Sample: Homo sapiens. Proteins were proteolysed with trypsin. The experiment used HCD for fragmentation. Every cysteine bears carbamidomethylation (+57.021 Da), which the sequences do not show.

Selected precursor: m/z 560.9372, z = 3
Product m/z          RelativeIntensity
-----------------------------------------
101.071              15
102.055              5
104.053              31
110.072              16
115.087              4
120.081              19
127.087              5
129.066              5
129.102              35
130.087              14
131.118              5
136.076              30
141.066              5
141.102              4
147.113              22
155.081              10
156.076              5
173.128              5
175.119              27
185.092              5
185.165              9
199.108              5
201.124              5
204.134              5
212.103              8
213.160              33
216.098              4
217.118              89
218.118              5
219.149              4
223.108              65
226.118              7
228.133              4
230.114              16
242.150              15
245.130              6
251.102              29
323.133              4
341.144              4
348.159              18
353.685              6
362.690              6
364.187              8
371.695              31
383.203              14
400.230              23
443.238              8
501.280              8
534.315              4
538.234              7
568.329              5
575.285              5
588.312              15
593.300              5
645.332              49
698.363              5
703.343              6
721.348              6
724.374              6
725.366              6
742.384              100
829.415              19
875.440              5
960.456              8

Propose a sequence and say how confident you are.
SYLQTQMSPGSTPQR
Certainty: almost certain

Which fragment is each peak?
[(101.071, "imm Q"), (104.053, "imm M"), (127.087, "internal PG-CO"), (136.076, "imm Y"), (155.081, "internal PG"), (175.119, "y1+"), (185.092, "internal SP"), (199.108, "internal TP"), (212.103, "internal QT-H2O"), (223.108, "a2+"), (226.118, "internal PQ"), (230.114, "internal QT"), (242.150, "internal LQ"), (251.102, "b2+"), (362.690, "y7-H2O++"), (364.187, "b3+"), (371.695, "y7++"), (383.203, "y3-NH3+"), (400.230, "y3+"), (501.280, "y4+"), (575.285, "b5-H2O+"), (588.312, "y5+"), (645.332, "y6+"), (703.343, "b6-H2O+"), (721.348, "b6+"), (724.374, "y7-H2O+"), (742.384, "y7+"), (829.415, "y8+"), (960.456, "y9+")]

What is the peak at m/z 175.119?
The peak at m/z 175.119 is y1+: the last residue (R), charge 1+.

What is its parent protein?
Peroxisomal acyl-coenzyme A oxidase 2 (ACOX2, Q99424), residues 454 to 468.

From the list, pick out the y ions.
y1, y3, y4, y5, y6, y7, y8 and y9.